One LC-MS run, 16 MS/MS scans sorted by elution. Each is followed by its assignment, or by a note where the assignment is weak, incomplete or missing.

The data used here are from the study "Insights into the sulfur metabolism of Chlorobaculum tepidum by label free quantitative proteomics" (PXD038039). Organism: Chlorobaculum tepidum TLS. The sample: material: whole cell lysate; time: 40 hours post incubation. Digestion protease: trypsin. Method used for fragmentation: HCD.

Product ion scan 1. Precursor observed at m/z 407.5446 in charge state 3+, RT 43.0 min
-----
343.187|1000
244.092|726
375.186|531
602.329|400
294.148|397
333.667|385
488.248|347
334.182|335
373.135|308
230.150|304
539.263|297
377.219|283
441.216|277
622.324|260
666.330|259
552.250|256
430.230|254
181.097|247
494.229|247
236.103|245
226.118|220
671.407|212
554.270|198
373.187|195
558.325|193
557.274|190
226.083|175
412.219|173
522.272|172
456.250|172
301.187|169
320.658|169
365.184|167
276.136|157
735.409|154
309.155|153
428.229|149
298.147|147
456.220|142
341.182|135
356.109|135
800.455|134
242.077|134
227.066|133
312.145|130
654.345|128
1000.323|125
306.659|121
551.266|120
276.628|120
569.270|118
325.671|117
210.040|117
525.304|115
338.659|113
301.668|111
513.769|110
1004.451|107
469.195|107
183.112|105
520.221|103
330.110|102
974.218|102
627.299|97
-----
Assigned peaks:
- 230.15: y2-CH4SO
- 276.14: y2-H2O
- 294.15: y2
- 301.19: y3-CH4SO
- 365.18: y3
- 430.23: y4-CH4SO
- 469.20: b4-NH3
- 488.25: y8-NH3++
- 494.23: y4
- 522.27: y9-CH4SO++
- 554.27: y9++
- 558.33: y5-CH4SO
- 622.32: y5
- 671.41: y6-CH4SO
- 735.41: y6
- 800.46: y7-CH4SO
Sequence: IDQELKEAM[Oxidation]K
How sure: strong
Precursor mass error: +0.1 ppm
Bonds covered: 6 of 9
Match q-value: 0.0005

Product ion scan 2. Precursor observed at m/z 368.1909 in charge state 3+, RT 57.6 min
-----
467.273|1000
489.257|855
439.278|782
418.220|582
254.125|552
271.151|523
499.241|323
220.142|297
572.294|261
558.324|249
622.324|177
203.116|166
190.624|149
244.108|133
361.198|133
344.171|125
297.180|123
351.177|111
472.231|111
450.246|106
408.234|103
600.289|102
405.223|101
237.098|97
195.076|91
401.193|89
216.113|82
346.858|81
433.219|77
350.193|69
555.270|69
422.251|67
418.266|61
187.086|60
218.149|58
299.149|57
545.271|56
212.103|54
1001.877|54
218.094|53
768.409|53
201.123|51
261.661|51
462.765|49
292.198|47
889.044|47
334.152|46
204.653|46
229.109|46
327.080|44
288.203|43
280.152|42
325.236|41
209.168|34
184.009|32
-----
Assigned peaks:
- 216.11: int GW-CO
- 244.11: int GW
- 254.13: b2-NH3
- 271.15: b2
- 344.17: y2-NH3
- 346.86: precursor-CH4SO+++
- 350.19: b3-H2O
- 351.18: b3-NH3
- 361.20: y2
- 401.19: y3-NH3
- 418.22: y3
- 439.28: a4
- 450.25: b4-NH3
- 467.27: b4
- 472.23: y4-NH3
- 489.26: y4
- 572.29: y5-CH4SO
Sequence: NRPVM[Oxidation]AGWR
How sure: very strong
Precursor mass error: +0.6 ppm
Bonds covered: 5 of 8
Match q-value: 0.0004

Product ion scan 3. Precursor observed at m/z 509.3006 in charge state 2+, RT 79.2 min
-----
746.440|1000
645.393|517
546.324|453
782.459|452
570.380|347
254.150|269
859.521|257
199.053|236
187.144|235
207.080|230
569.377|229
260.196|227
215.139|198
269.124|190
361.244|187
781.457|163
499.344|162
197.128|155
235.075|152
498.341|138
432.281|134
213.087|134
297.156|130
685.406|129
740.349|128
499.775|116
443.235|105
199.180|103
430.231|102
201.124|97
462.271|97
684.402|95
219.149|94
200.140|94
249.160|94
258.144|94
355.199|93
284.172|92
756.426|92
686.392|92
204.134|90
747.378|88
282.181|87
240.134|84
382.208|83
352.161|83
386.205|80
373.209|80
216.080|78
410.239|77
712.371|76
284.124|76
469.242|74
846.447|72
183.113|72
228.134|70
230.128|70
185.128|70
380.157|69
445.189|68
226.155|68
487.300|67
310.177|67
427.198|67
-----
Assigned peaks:
- 254.15: b3-H2O
- 260.20: y2
- 355.20: b4-H2O
- 361.24: y3
- 373.21: b4
- 386.21: int TVNA
- 432.28: y4
- 546.32: y5
- 645.39: y6
- 746.44: y7
- 859.52: y8
Sequence: GTLTVNATLK
How sure: very strong
Precursor mass error: +0.0 ppm
Bonds covered: 7 of 9
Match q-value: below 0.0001
Likely co-fragmented peptide: M[Oxidation]SPDAPIIR, 2+, precursor 508.27. Ions: b2 235.08, y4 498.34, y5 569.38, y6 684.40, y7 781.46

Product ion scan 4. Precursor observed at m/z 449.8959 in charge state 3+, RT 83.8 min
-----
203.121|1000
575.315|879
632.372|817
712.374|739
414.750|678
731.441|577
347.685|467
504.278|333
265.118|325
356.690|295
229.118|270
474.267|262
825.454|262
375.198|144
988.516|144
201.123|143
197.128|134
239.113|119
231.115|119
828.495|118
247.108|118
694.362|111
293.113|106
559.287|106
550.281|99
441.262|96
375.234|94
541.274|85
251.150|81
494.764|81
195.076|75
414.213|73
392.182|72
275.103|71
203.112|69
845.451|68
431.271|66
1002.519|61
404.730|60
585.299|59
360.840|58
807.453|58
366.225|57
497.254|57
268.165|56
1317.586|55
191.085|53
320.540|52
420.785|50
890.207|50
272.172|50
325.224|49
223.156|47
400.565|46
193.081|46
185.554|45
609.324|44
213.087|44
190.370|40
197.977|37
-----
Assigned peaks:
- 201.12: int TV
- 203.12: a2
- 223.16: int LH-CO
- 229.12: int VE
- 231.12: b2
- 239.11: int HT
- 251.15: int LH
- 265.12: int EY-CO
- 275.10: int EY-H2O
- 293.11: int EY
- 347.69: y6-H2O++
- 356.69: y6++
- 375.20: y3
- 392.18: int VEY
- 414.21: int YLH
- 474.27: y4
- 494.76: y8++
- 550.28: y9-H2O++
- 559.29: y9++
- 575.32: y5
- 694.36: y6-H2O
- 712.37: y6
- 807.45: y7-H2O
- 825.45: y7
- 988.52: y8
Sequence: MVEYLHTVAER
How sure: very strong
Precursor mass error: +0.4 ppm
Bonds covered: 7 of 10
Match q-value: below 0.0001

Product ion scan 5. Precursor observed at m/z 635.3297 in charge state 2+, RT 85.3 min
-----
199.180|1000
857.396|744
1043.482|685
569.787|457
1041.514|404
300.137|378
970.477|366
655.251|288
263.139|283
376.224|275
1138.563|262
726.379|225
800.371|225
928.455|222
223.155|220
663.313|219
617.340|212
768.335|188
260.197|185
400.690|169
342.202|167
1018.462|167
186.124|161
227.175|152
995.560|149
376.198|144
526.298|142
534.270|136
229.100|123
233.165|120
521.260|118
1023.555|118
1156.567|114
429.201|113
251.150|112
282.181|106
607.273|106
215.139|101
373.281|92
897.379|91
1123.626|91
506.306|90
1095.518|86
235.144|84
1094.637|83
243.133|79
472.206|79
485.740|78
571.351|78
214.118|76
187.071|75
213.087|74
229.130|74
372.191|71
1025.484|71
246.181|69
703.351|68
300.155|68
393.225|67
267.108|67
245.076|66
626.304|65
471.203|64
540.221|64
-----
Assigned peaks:
- 199.18: a2
- 227.18: b2
- 300.16: int IDA
- 342.20: b3
- 526.30: y4
- 569.79: y10-H2O++
- 726.38: y6
- 928.46: y8
- 1043.48: y9
- 1138.56: y10-H2O
- 1156.57: y10
Sequence: LIDAMAEHIEK
How sure: very strong
Precursor mass error: +1.1 ppm
Bonds covered: 5 of 10
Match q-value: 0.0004
Likely co-fragmented peptide: MPALGHEVMER, 2+, precursor 635.31. Ions: b2 229.10, b3 300.14, y4 534.27, y5 663.31, y6 800.37, y7 857.40, y8 970.48, y9 1041.51

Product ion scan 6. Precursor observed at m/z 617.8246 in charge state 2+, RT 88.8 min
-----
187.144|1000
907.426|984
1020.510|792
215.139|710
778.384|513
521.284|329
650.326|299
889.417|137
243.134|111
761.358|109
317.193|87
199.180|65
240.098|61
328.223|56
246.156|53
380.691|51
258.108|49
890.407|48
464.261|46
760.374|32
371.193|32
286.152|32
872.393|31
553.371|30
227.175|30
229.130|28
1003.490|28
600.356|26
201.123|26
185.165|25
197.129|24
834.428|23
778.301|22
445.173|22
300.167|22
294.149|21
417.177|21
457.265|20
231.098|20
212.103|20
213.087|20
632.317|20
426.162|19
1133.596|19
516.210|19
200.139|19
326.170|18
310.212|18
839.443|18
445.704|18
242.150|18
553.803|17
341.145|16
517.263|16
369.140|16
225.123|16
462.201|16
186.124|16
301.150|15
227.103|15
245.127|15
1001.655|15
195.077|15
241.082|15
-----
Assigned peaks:
- 187.14: a2
- 197.13: b2-H2O
- 199.18: int LI-CO
- 215.14: b2
- 225.12: int IE-H2O
- 227.18: int LI
- 229.13: y2-NH3
- 240.10: int EQ-H2O
- 243.13: int IE
- 246.16: y2
- 258.11: int EQ
- 300.17: y3-NH3
- 310.21: b3-H2O
- 317.19: y3
- 328.22: b3
- 371.19: int IEQ
- 380.69: y7-H2O++
- 445.70: y8-NH3++
- 457.27: b4
- 462.20: int QEGF
- 464.26: y4
- 521.28: y5
- 632.32: y6-H2O
- 650.33: y6
- 760.37: y7-H2O
- 761.36: y7-NH3
- 778.38: y7
- 889.42: y8-H2O
- 890.41: y8-NH3
- 907.43: y8
- 1003.49: y9-NH3
- 1020.51: y9
- 1133.60: y10
Sequence: TLIEQEGFAAR
How sure: very strong
Precursor mass error: -0.6 ppm
Bonds covered: 9 of 10
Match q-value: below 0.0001

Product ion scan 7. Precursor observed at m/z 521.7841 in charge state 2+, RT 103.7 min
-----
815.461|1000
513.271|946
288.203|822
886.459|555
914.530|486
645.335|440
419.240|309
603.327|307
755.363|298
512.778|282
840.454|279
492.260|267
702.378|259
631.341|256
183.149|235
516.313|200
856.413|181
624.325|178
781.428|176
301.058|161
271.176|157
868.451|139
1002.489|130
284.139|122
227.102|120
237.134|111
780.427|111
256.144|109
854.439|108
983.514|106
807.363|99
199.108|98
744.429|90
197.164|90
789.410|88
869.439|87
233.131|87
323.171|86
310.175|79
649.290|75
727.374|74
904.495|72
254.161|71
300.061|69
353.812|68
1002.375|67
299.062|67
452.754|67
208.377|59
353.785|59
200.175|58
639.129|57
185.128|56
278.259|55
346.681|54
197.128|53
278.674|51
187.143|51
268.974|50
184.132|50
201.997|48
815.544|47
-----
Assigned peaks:
- 237.13: b2-NH3
- 254.16: b2
- 271.18: y2-NH3
- 288.20: y2
- 419.24: y3
- 512.78: precursor-H2O++
- 513.27: precursor-NH3++
- 603.33: y5
- 624.33: b5
- 727.37: a6
- 755.36: b6
- 789.41: y6
- 840.45: a7
- 868.45: b7
- 869.44: y7-NH3
- 886.46: y7
Sequence: RPWPSMLR
How sure: very strong
Precursor mass error: -0.5 ppm
Bonds covered: 6 of 7
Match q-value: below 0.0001

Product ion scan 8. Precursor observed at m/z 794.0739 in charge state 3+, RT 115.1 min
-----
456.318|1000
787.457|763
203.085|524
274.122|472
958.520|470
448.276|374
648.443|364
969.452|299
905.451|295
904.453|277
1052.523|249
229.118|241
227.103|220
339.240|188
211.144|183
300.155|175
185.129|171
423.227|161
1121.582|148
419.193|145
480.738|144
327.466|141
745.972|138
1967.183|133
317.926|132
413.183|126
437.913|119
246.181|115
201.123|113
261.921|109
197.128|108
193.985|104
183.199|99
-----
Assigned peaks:
- 203.09: b2
- 246.18: y2
- 274.12: b3
- 448.28: y4
- 787.46: y7
- 958.52: y9
- 1121.58: y10
Sequence: AMALLDKANTETYGNPEITTVK
How sure: strong
Precursor mass error: +0.3 ppm
Bonds covered: 7 of 21
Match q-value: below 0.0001

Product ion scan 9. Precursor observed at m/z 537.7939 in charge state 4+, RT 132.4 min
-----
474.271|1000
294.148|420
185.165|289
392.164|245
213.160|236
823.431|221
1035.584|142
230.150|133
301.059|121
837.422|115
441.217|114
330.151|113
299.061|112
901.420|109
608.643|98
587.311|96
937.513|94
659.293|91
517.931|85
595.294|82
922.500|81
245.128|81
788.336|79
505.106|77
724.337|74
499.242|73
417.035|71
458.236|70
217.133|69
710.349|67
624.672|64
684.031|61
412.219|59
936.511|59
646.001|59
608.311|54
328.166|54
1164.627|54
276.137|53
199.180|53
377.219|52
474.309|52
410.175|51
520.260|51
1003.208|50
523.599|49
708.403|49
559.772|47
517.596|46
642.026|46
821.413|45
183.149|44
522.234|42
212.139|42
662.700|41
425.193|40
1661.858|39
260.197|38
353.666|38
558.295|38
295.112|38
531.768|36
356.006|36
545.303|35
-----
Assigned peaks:
- 185.17: a2
- 213.16: b2
- 330.15: y5++
- 458.24: y4-CH4SO
- 522.23: y4
- 595.29: y5-CH4SO
- 608.31: y15+++
- 608.64: y15+++ M+1
- 646.00: y16+++
- 659.29: y5
- 724.34: y6-CH4SO
- 788.34: y6
- 837.42: y7-CH4SO
- 901.42: y7
- 1035.58: b9
- 1661.86: y14-CH4SO
Sequence: VLIPRPETELVLEHAM[Oxidation]ER
How sure: strong
Precursor mass error: +2.6 ppm
Bonds covered: 7 of 17
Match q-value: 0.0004

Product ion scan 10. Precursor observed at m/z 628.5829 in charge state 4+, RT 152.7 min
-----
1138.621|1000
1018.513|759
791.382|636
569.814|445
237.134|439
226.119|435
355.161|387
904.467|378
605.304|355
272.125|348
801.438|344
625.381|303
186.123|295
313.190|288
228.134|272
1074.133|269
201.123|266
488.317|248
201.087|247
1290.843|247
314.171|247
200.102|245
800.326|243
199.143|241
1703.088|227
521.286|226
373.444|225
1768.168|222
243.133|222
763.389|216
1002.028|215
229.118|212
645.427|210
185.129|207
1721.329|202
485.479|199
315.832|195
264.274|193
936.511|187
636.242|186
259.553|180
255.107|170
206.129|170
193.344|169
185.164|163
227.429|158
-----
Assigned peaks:
- 228.13: int VGA
- 255.11: b2-NH3
- 313.19: y5++
- 488.32: y4
- 521.29: y9++
- 569.81: y10++
- 605.30: b5
- 625.38: y5
- 763.39: a6
- 791.38: b6
- 904.47: b7
- 1018.51: b8
- 1138.62: y10
Sequence: DRVAYWLNVGAQPTDTVHSLIR
How sure: strong
Precursor mass error: -0.2 ppm
Bonds covered: 8 of 21
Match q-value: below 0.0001

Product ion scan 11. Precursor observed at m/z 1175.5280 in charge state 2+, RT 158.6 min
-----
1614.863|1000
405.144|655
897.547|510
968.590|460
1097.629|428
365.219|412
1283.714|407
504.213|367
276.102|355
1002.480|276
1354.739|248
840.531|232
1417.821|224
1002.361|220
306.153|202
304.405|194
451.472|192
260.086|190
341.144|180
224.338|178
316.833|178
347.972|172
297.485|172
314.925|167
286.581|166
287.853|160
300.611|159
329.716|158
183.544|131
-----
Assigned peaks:
- 276.10: b2
- 341.14: b3-CH4SO
- 365.22: y3
- 405.14: b3
- 504.21: b4
Sequence: M[Oxidation]QEVYDANFENDSLEALFAK
How sure: weak

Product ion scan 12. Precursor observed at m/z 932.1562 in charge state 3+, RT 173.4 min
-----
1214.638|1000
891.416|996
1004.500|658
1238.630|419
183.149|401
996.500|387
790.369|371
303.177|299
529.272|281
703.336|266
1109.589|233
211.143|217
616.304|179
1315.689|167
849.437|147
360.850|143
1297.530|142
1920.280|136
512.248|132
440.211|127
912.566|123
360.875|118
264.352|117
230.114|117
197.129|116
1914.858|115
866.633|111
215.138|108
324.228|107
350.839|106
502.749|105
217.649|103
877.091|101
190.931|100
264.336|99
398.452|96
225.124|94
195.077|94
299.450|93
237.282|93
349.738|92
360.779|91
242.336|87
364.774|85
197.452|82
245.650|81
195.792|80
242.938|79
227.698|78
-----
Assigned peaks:
- 183.15: int PI-CO
- 197.13: int LT-H2O
- 211.14: int PI
- 215.14: int LT
- 230.11: int QT
- 303.18: y3
- 324.23: int PIL
- 502.75: y10++
- 512.25: y5-NH3
- 529.27: y5
- 616.30: y6
- 703.34: y7
- 790.37: y8
- 849.44: b7
- 891.42: y9
- 996.50: b8
- 1004.50: y10
- 1109.59: b9
- 1214.64: y12
- 1238.63: b10
- 1315.69: y13
Sequence: KYLTDLDFIEIQTPILTSSSPEGAR
How sure: very strong
Precursor mass error: +1.1 ppm
Bonds covered: 13 of 24
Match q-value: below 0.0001

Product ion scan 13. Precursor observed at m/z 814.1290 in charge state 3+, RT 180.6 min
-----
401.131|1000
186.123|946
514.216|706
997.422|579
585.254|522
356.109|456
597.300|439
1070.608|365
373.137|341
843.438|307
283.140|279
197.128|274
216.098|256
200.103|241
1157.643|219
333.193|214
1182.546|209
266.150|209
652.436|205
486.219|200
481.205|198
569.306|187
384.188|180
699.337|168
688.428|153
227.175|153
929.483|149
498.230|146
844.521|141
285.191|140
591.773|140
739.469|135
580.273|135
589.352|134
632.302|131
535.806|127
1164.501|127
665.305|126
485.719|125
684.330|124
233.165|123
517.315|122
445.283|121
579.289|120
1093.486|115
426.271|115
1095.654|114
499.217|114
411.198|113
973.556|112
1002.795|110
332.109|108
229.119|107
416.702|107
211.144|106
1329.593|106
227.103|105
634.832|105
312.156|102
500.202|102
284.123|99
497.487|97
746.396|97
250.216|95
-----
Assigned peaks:
- 200.10: b3
- 535.81: y10++
- 589.35: y5
- 632.30: b7
- 688.43: y6
- 844.52: y8
- 973.56: y9
- 1070.61: y10
- 1157.64: y11
Sequence: AAGLDGFPVKTLLSPEGVVTELVK
How sure: strong
Precursor mass error: +1.1 ppm
Bonds covered: 8 of 23
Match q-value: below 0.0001

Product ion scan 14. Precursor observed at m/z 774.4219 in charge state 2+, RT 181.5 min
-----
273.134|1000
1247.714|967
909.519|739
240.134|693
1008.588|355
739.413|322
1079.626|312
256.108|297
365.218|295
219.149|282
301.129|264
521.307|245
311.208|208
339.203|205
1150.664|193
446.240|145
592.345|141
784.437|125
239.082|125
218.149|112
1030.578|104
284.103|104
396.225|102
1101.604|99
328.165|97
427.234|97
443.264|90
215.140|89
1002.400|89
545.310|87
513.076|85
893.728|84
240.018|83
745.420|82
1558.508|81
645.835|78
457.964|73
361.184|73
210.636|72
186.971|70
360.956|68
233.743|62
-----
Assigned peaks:
- 218.15: y2
- 240.13: int PAA
- 273.13: a2
- 284.10: b2-NH3
- 301.13: b2
- 339.20: int PAAV
- 365.22: y3
- 396.23: int PAAVG
- 521.31: y5
- 592.35: y6
- 739.41: y7
- 909.52: y9
- 1008.59: y10
- 1079.63: y11
- 1150.66: y12
- 1247.71: y13
Sequence: NWPAAVGLFAGVFAK
How sure: very strong
Precursor mass error: -0.2 ppm
Bonds covered: 10 of 14
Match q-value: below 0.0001

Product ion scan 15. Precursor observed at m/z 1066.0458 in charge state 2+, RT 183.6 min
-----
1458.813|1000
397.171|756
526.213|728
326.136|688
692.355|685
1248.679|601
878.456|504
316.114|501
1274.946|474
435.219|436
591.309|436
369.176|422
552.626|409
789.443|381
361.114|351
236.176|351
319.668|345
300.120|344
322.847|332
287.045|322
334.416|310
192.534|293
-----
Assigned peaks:
- 316.11: int DAE
- 326.14: b3
- 369.18: a4
- 397.17: b4
- 435.22: y5
- 526.21: b5
- 591.31: y7
- 692.36: y8
- 878.46: y10
- 1248.68: y14
- 1458.81: y16
Sequence: [Gln->pyro-Glu]-QVDAEFPLGSLISVTGVSGSGK
How sure: strong
Precursor mass error: -3.5 ppm
Bonds covered: 9 of 21
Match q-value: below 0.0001

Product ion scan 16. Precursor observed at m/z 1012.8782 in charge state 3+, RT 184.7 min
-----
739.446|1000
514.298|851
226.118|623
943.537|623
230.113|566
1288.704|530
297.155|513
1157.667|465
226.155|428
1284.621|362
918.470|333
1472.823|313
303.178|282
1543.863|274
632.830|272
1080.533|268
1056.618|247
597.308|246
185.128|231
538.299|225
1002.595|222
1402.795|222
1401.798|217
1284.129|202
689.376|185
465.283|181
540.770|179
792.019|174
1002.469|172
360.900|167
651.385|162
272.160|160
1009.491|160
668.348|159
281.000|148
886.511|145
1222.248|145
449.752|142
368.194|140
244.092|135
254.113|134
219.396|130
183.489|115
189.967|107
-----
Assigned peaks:
- 185.13: int AL
- 226.12: int PQ
- 226.16: int PK
- 230.11: b3
- 244.09: int NE
- 272.16: int TLG
- 297.16: int APQ
- 368.19: int APQA
- 465.28: int PKPAA
- 514.30: y5
- 538.30: int PQALQ
- 651.39: int PQALQL
- 739.45: y7
- 886.51: y8
- 943.54: y9
- 1056.62: y10
- 1157.67: y11
- 1288.70: y12
- 1401.80: y13
- 1402.80: y13 M+1
- 1472.82: y14
- 1543.86: y15
Sequence: TAGAPQALQLNEDALAALMTLGFPKPAAQK
How sure: strong
Precursor mass error: +0.5 ppm
Bonds covered: 11 of 29
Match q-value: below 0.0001